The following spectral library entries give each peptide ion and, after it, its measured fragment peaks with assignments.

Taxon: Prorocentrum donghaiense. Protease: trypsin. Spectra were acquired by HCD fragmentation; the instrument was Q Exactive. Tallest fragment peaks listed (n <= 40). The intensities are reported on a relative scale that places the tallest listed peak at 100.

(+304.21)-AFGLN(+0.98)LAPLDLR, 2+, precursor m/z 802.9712
110.07 ... 11
131.07 ... 11
136.08 ... 15
141.09 ... 9
141.10 ... 9 internal AP-CO
143.10 ... 10
145.10 ... 12
145.11 ... 9
147.10 ... 16
147.11 ... 7
158.09 ... 7 y1-NH3
159.09 ... 9
159.10 ... 6
163.11 ... 6
166.10 ... 7
169.10 ... 6 internal AP
175.12 ... 34 y1
183.15 ... 7 internal PL-CO
201.18 ... 34
203.18 ... 12
211.14 ... 7 internal PL
219.19 ... 20
221.19 ... 7
259.09 ... 8
271.18 ... 8 y2-NH3
288.20 ... 100 y2
305.21 ... 13 whole tag
326.17 ... 11 internal PLD
376.25 ... 37 b1
418.29 ... 9
451.32 ... 13
523.32 ... 7 b2
580.34 ... 11 b3
613.37 ... 7 y5
693.42 ... 7 b4
797.49 ... 42 y7
808.45 ... 13 b5
912.52 ... 9 y8
1229.69 ... 8 y11
1300.73 ... 15
P(correct): 99%

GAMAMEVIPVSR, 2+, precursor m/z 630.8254
101.07 ... 11 a2
104.05 ... 100 imm. M
110.07 ... 26
112.11 ... 6
127.09 ... 6
129.07 ... 4 b2
133.09 ... 4
141.10 ... 4
158.09 ... 4 y1-NH3
163.10 ... 4
169.13 ... 15 internal PV-CO
175.09 ... 17 internal AM-CO
175.12 ... 25 y1
197.13 ... 7 internal PV
201.18 ... 19
203.08 ... 18 internal AM
203.18 ... 5
215.08 ... 20
219.19 ... 6
245.12 ... 7 y2-NH3
259.09 ... 6
260.11 ... 41 b3
261.10 ... 5
262.15 ... 5 y2
275.17 ... 7
298.12 ... 5
303.15 ... 4 a4
323.22 ... 5
330.11 ... 4
331.14 ... 14 b4
360.16 ... 6 internal MEV
404.28 ... 4
441.24 ... 20 y4-NH3
451.31 ... 5
458.27 ... 65 y4
571.35 ... 30 y5
670.42 ... 31 y6
799.46 ... 39 y7
930.51 ... 30 y8
1001.54 ... 19 y9
P(correct): 99%